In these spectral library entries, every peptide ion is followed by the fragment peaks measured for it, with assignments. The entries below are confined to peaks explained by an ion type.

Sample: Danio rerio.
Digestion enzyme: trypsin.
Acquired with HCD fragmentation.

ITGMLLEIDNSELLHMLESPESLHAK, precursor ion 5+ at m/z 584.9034
    (201.124, 30) (y2-17)
    (215.140, 75) (b2)
    (218.151, 21) (y2)
    (229.119, 27) (int. ID)
    (230.078, 27) (int. DN)
    (243.135, 36) (int. LE)
    (251.151, 16) (int. LH)
    (254.151, 21) (b3-18)
    (272.161, 26) (b3)
    (290.118, 53) (int. TGM)
    (302.155, 18) (int. GML)
    (355.210, 46) (y3)
    (375.207, 24) (a4)
    (391.215, 84) (y7(2+))
    (403.202, 73) (b4)
    (488.292, 31) (a5)
    (498.277, 19) (b5-18)
    (516.287, 70) (b5)
    (555.327, 50) (y5)
    (629.371, 19) (b6)
    (684.370, 36) (y6)
    (689.845, 36) (y12(2+))
    (746.390, 15) (y13(2+))
    (746.890, 16) (y13(2+) isotope)
    (758.414, 16) (b7)
    (781.423, 100) (y7)
    (802.929, 16) (y14(2+))
    (868.455, 66) (y8)
    (910.970, 32) (y16(2+))
    (997.497, 38) (y9)
    (1025.498, 32) (y18(2+))
    (1110.582, 39) (y10)
    (1241.622, 36) (y11)
    (1378.684, 19) (y12)
Assignment confidence: secure, 99%

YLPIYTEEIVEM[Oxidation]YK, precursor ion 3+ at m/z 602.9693
    (183.150, 92) (int. LP-28)
    (211.145, 52) (int. LP)
    (229.119, 8) (int. VE)
    (231.098, 11) (int. TE)
    (249.161, 100) (a2)
    (259.093, 8) (int. EE)
    (265.119, 8) (int. YT)
    (277.156, 24) (b2)
    (310.177, 20) (y2)
    (343.166, 8) (y5(2+))
    (374.208, 36) (b3)
    (376.153, 17) (int. VEM[Oxidation])
    (393.215, 13) (y3-64)
    (457.212, 22) (y3)
    (475.256, 12) (int. PIYT)
    (522.256, 22) (y4-64)
    (523.205, 9) (int. YTEE)
    (568.242, 13) (y4-18)
    (586.251, 45) (y4)
    (621.326, 43) (y5-64)
    (685.324, 75) (y5)
    (733.340, 31) (int. PIYTEE)
    (798.408, 24) (y6)
    (863.453, 13) (y7-64)
    (927.453, 13) (y7)
    (1056.495, 8) (y8)
    (1157.538, 8) (y9)
    (1256.612, 14) (y10-64)
    (1320.605, 11) (y10)
Assignment confidence: secure, 99%

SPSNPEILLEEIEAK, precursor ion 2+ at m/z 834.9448
    (157.098, 68) (a2)
    (185.093, 64) (b2)
    (218.151, 31) (y2)
    (254.114, 32) (b3-18)
    (272.125, 22) (b3)
    (299.137, 24) (int. PSN)
    (368.157, 33) (b4-18)
    (386.168, 40) (b4)
    (460.277, 29) (y4)
    (718.366, 26) (y6)
    (831.448, 37) (y7)
    (944.533, 42) (y8)
    (1057.617, 24) (y9)
    (1283.712, 77) (y11)
    (1284.717, 100) (y11 isotope)
Assignment confidence: probable, 90%

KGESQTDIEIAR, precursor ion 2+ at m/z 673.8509
    (158.093, 7) (y1-17)
    (169.098, 8) (b2-17)
    (175.119, 65) (y1)
    (186.124, 10) (b2)
    (246.156, 11) (y2)
    (297.156, 9) (b3-18)
    (315.167, 17) (b3)
    (359.241, 17) (y3)
    (384.188, 8) (b4-18)
    (421.208, 7) (b8-18(2+))
    (488.283, 13) (y4)
    (601.367, 40) (y5)
    (664.847, 31) (precursor-18(2+))
    (665.340, 36) (precursor-17(2+))
    (716.397, 22) (y6)
    (746.333, 15) (b7)
    (817.443, 41) (y7)
    (945.503, 23) (y8)
    (1032.534, 60) (y9)
    (1161.579, 23) (y10)
    (1218.598, 100) (y11)
Assignment confidence: secure, 99%